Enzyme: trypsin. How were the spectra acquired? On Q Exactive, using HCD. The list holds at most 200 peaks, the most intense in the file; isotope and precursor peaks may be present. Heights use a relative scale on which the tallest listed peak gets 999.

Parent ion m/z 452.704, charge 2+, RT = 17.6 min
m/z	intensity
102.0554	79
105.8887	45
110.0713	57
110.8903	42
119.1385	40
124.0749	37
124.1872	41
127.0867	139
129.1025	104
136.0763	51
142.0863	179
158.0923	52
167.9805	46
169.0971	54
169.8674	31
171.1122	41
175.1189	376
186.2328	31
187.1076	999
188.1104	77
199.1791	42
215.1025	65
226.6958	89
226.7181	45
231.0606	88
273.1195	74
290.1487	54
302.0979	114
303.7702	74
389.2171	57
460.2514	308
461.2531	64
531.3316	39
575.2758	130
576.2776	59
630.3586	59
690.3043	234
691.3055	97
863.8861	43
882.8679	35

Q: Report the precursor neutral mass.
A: With 1.00728 as the proton mass, (m/z − 1.00728) × 2 = 903.393 Da.

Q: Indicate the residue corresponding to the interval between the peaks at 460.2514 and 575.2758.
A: The match is aspartate (D): gap 115.0244, residue mass 115.0269.

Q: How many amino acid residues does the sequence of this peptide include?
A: Residue count: 8.

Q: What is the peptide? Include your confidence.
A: DVDDAVDR 0.99

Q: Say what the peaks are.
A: 187.1076 -> a2, 175.1189 -> y1, 460.2514 -> y4, 690.3043 -> y6, 575.2758 -> y5, 302.0979 -> DDA internal, 691.3055 -> y6 13C, 231.0606 -> DD internal, 188.1104 -> a2 13C, 273.1195 -> y2-NH3, 215.1025 -> b2, 461.2531 -> y4 13C, 576.2776 -> y5 13C, 389.2171 -> y3, 290.1487 -> y2, 158.0923 -> y1-NH3, 171.1122 -> AV internal

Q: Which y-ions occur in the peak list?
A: y1, y2, y3, y4, y5 and y6.